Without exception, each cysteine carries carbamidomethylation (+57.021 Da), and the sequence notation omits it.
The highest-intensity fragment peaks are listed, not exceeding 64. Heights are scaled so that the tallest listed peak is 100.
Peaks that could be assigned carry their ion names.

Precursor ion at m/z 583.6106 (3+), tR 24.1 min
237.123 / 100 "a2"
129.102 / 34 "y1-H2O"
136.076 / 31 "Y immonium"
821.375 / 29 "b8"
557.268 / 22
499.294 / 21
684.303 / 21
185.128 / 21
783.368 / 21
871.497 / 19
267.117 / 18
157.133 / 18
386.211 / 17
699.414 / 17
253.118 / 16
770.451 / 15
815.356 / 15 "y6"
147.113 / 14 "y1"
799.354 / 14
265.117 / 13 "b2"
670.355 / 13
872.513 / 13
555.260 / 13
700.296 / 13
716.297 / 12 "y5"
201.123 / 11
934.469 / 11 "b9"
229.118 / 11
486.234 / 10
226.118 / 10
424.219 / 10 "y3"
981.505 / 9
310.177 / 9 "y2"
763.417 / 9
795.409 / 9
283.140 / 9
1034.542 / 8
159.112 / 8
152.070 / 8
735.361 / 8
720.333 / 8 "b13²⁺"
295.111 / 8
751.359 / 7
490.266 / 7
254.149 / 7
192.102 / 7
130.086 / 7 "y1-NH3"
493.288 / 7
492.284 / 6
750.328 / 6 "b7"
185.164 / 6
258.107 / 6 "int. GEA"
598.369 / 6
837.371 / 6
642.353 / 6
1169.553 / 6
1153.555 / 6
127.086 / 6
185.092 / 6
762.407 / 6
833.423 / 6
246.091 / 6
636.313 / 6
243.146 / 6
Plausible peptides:
1. TYGNKGEAIVEM(diox)NYK, 0.35

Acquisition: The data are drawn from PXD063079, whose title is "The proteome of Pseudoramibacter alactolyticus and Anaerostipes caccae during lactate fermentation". Species listed for the study: Anaerostipes caccae and Pseudoramibacter alactolyticus. Recorded for this sample: material: cells; time: mid-exponential phase. Proteins were subjected to digestion with trypsin. Fragmentation by HCD; spectra measured on Q Exactive.